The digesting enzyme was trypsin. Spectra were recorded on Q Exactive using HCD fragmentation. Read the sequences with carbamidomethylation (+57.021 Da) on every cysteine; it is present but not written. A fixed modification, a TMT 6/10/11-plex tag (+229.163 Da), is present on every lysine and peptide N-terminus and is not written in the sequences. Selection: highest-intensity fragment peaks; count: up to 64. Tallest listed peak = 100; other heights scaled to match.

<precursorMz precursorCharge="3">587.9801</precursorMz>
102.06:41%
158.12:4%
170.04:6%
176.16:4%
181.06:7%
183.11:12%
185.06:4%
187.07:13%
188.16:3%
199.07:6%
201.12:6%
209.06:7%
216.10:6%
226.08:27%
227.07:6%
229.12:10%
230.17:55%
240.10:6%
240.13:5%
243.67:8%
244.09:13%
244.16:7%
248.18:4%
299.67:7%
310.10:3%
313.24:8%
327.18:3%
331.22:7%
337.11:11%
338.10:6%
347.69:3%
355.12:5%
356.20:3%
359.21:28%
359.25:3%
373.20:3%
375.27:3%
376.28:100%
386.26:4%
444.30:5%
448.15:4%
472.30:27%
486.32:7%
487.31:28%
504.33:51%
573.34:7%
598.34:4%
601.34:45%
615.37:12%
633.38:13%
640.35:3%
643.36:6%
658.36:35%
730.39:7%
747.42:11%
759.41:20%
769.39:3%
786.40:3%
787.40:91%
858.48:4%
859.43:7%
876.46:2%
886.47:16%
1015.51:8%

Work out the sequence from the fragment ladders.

Charge 3+ and m/z 587.9801 put the neutral mass of the precursor at 1760.918 Da.

y ions, from the C-terminus, starting at water plus a proton (19.018):
y1 376.28: +357.26 = K(+229.16)
y2 504.33: +128.05 = Q
y3 633.38: +129.05 = E
y4 747.42: +114.04 = N
y5 876.46: +129.04 = E
Between the last y ion and the whole peptide (MH+): 885.47 = residues not identified by this step

b series, read from the N-terminus, starting from a proton (1.007):
b1 359.21: +358.20 = E with the terminal +229.16
b2 472.30: +113.09 = L/I
b3 601.34: +129.04 = E
b4 658.36: +57.02 = G
b5 787.40: +129.04 = E
b6 886.47: +99.07 = V
b7 1015.51: +129.04 = E

Answer: the peptide is ELEGEVENEQK, with calculated mass 1760.920 Da. Caveat: nothing in these steps tells L from I.

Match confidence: very high, 99%
Fragment annotation: {"y1": 376.28, "y2": 504.33, "y3": 633.38, "y4": 747.42, "y5": 876.46, "b1": 359.21, "b2": 472.30, "b3": 601.34, "b4": 658.36, "b5": 787.40, "b6": 886.47, "b7": 1015.51, "y1-NH3": 359.25, "y2-H2O": 486.32, "y2-NH3": 487.31, "y2-NH3++": 244.16, "y3-H2O": 615.37, "y4-NH3": 730.39, "y5-NH3": 859.43, "b4-H2O": 640.35, "b5-H2O": 769.39, "a1": 331.22, "a2": 444.30, "a3": 573.34, "a5": 759.41, "a6": 858.48, "internal EG": 187.07, "internal EV-CO": 201.12, "internal EN-CO": 216.10, "internal EN-H2O": 226.08, "internal EV": 229.12, "internal EN": 244.09, "imm. E": 102.06, "cleaved tag": 230.17}